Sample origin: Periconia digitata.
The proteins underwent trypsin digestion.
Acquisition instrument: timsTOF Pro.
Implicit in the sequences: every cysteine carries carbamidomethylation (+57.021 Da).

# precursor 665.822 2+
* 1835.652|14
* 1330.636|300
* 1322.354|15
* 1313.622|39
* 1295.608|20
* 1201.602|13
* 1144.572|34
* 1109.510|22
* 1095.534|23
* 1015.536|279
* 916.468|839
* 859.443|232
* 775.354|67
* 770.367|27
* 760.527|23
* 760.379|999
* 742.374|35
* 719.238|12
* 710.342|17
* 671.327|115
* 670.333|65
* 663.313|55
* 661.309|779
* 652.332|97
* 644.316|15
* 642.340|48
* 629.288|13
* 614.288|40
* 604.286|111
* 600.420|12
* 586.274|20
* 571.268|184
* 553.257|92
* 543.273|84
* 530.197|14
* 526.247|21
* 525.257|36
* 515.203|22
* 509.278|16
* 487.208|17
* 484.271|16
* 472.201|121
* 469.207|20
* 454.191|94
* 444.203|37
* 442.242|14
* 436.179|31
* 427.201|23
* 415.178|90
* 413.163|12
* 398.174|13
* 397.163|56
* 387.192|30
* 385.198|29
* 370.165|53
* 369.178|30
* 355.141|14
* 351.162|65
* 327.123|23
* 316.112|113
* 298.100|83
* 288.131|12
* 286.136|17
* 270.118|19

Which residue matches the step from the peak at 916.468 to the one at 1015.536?
The gap comes to 99.068. The residue that fits is valine (V), residue mass 99.068.

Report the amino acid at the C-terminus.
K = lysine.

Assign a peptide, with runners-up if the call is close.
EGEVGVVGGGDEVK (high)

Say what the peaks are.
{"y6": 604.29, "y7": 661.31, "y8": 760.38, "y9": 859.44, "y10": 916.47, "y11": 1015.54, "y12": 1144.57, "y13": 1201.60, "b3": 316.11, "b4": 415.18, "b5": 472.20, "b6": 571.27, "b7": 670.33, "y6-H2O": 586.27, "y8-H2O": 742.37, "b3-H2O": 298.10, "b4-H2O": 397.16, "b5-H2O": 454.19, "b6-H2O": 553.26, "b7-H2O": 652.33, "a5": 444.20, "a6": 543.27, "a7": 642.34, "p": 1330.64, "internal GEV": 286.14}